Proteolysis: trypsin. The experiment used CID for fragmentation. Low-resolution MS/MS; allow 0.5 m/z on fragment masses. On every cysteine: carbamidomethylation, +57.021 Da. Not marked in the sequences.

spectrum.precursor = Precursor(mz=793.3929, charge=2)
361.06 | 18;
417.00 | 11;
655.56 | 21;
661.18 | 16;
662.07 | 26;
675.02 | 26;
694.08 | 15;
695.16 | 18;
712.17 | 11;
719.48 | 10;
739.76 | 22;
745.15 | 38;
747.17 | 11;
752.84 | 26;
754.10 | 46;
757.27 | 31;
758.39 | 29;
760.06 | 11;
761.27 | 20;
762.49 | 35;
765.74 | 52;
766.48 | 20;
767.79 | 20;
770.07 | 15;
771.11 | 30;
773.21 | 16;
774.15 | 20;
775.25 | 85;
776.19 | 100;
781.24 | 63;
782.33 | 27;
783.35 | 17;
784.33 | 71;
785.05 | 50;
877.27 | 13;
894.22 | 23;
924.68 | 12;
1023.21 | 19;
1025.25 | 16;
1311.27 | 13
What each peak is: {"y3+": 361.06, "y6+": 694.08, "y7+": 781.24, "y8+": 894.22, "y9+": 1023.21, "y12++": 655.56, "y8-NH3+": 877.27, "b4-NH3+": 417.00, "b6-NH3+": 675.02, "p-H2O++": 784.33, "p-NH3++": 785.05, "y7+ isotope": 782.33}
Shortlist:
* QFSAEEISSM[Oxidation]VLTK: highly likely
Calculated monoisotopic mass: 1584.7705 Da
Share of listed intensity explained: 32%
Bonds covered: 6 of 13
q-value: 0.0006
Observed mass: 1584.771 Da
Residues whose order the peaks leave open: Q1-F2, S3-E5, S9-V11, L12-K14